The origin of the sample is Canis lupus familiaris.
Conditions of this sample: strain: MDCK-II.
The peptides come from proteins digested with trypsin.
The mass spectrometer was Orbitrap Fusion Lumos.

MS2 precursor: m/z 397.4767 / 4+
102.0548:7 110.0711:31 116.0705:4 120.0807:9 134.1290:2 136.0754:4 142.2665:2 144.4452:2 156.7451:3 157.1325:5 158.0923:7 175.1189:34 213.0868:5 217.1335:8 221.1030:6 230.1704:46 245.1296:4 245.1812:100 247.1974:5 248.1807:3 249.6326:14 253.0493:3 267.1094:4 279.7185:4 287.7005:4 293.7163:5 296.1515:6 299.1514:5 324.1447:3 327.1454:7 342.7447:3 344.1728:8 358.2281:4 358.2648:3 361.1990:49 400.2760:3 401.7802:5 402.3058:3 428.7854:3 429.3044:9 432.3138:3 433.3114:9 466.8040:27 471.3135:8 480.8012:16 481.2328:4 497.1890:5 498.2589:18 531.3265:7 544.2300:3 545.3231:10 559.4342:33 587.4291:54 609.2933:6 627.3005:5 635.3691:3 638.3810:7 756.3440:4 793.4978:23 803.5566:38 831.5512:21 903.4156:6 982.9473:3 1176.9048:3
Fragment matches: y1 175.1189; y2 361.1990; y3 498.2589; y3++ 249.6326; y4 627.3005; y5 756.3440; y6 903.4156; b1 587.4291; b2++ 342.7447; b3 831.5512; b4++ 480.8012; b5++ 545.3231; y1-NH3 158.0923; y2-NH3 344.1728; y3-NH3 481.2328; y4-H2O 609.2933; a1 559.4342; a3 803.5566; int. PF-CO 217.1335; int. PF 245.1296; int. EH 267.1094; int. HW-CO 296.1515; int. HW 324.1447; immonium E 102.0548; immonium H 110.0711; immonium F 120.0807; tag ion 230.1704
Best candidate: (tmt)-K(tmt)PFEEHWR (firm, 99%)
Formula: C69[13C]8H113N17[15N]2O17 | Monoisotopic mass: 1585.8771 Da | Precursor error: +0.4 ppm | Explained intensity: 60% | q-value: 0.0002 | Neutral mass: 1585.878 Da